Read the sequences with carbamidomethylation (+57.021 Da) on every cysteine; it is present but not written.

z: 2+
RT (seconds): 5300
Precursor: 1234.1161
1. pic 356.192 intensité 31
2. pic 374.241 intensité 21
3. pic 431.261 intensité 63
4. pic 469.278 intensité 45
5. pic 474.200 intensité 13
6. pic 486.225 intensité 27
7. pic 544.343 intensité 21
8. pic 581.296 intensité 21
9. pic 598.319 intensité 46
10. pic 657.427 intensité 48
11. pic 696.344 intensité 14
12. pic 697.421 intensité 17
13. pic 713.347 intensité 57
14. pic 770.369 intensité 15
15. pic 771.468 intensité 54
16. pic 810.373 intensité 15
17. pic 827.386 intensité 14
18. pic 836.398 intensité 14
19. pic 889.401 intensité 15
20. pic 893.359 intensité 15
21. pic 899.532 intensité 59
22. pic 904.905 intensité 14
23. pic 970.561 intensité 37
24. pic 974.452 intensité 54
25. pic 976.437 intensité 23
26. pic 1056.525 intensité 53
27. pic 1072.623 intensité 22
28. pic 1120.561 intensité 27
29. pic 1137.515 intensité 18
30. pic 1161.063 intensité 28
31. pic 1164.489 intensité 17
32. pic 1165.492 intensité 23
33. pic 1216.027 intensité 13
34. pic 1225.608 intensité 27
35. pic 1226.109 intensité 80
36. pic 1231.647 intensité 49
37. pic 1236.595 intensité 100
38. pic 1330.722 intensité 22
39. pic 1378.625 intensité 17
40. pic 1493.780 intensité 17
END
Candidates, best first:
  NIQLEDGGFYVCTAQNP(ox)LGQVK [0.35]
Measured neutral mass: 2466.218 Da
Matched peaks:
356.192 b3
374.241 y3
431.261 y4
469.278 b4
544.343 y5
581.296 b5-NH3
598.319 b5
713.347 b6
770.369 b7
810.373 b8-NH3
827.386 b8
974.452 b9
1056.525 y19++
1137.515 b10
1236.595 b11
1378.625 b12-H2O

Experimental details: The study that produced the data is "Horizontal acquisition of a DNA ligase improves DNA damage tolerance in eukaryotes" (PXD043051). Organism: Adineta vaga. Conditions of this sample: material: whole animal soluble protein extract. Protease for the digest: trypsin. Measured on timsTOF Pro.